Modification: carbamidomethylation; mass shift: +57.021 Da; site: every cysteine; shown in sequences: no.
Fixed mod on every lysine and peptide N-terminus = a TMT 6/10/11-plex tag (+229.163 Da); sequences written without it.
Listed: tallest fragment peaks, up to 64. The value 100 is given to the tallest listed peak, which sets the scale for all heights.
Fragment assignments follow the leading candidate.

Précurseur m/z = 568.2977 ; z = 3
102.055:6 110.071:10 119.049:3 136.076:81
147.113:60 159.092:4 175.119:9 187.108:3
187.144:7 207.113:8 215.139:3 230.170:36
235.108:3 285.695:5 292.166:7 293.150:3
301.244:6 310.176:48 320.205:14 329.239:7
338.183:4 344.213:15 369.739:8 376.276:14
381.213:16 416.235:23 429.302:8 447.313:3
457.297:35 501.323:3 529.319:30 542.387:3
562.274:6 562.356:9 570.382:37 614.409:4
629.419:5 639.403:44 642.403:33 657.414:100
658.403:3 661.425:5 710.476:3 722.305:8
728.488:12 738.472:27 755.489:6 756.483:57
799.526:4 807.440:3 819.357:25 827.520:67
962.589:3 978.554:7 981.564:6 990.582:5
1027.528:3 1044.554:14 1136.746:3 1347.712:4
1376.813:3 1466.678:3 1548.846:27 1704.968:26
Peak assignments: 136.076: Imm-Y, 230.170: whole tag, 642.403: b4, 529.319: b3, 819.357: y6, 416.235: b2, 110.071: Imm-H, 175.119: y1, 722.305: y5, 102.055: Imm-E, 562.274: y4, 755.489: b5, 614.409: a4, 338.183: y2, 501.323: a3
Sequence: ADLLLEPCSHYR
Match confidence: 99%
PTMs: only the fixed ones; Theoretical neutral mass: 1701.8711 Da; Precursor mass error: +0.1 ppm; Matched intensity: 27%; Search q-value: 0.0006; Neutral mass: 1701.871 Da; Residues the ladder does not order: A1-D2, S9-H10

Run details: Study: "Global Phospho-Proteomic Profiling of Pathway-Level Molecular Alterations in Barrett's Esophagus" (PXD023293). The sample derives from Homo sapiens. Sample details: material: esophageal biopsy; multiplexed: Barrett's esophagus, paired adjacent normal and non-Barrett's control biopsies. The digest was prepared with trypsin. The instrument in this experiment was Q Exactive HF-X. Fragment m/z values are singly charged equivalents where a charge could be assigned, and as recorded otherwise.